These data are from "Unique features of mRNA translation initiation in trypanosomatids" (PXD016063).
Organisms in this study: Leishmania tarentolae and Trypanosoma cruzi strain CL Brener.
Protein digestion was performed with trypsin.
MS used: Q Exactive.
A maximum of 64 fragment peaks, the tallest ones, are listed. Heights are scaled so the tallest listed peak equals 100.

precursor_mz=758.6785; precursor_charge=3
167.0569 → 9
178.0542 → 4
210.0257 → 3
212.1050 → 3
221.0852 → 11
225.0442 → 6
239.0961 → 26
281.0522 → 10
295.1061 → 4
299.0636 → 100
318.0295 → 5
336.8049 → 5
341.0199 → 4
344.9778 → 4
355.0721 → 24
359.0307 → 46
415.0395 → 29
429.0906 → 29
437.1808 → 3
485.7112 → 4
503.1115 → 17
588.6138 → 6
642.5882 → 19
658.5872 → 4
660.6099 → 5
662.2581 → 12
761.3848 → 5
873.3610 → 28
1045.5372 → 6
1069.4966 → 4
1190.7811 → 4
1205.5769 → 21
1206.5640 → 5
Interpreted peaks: 437.1808 -> b7++, 485.7112 -> b8++, 662.2581 -> b5, 761.3848 -> y6, 873.3610 -> b7, 1045.5372 -> y10, 1205.5769 -> y11
First choice: TRDEC(+57.02)PNPVC(+57.02)GAGVFMAQHK (high, 90%)
Formula: C94H148N30O30S3 | Monoisotopic mass: 2273.0140 Da | Mass error: -0.1 ppm | Intensity explained: 17% | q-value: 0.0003 | Stretches of unproven order: T1-C5, P6-N7, G11-V14, F15-K20